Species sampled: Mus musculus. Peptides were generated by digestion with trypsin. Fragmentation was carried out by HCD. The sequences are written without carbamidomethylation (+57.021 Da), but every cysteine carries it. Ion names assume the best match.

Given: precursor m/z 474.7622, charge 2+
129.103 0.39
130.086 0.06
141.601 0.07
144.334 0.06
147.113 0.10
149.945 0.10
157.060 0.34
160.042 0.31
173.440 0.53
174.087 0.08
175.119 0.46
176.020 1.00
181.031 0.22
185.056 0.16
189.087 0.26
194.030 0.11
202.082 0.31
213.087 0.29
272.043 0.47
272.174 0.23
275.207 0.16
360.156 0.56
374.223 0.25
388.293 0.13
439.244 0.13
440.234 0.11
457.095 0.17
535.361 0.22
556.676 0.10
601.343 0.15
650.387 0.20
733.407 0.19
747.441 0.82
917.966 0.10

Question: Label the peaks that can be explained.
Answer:
129.103 y_1-H2O
130.086 y_1-NH3
147.113 y_1
174.087 a_2
185.056 b_2-NH3
202.082 b_2
275.207 y_2
360.156 int. PDF
374.223 y_6++
388.293 y_3
535.361 y_4
650.387 y_5
747.441 y_6

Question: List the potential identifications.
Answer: SNPDFLKK - 99%

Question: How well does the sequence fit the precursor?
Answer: By calculation the m/z is 474.7611, which means an error of +2.3 ppm.

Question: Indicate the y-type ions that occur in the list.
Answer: y1, y2, y3, y4, y5 and y6.

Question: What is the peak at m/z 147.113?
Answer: That peak, m/z 147.113, is y_1: the last residue (K), charge 1+.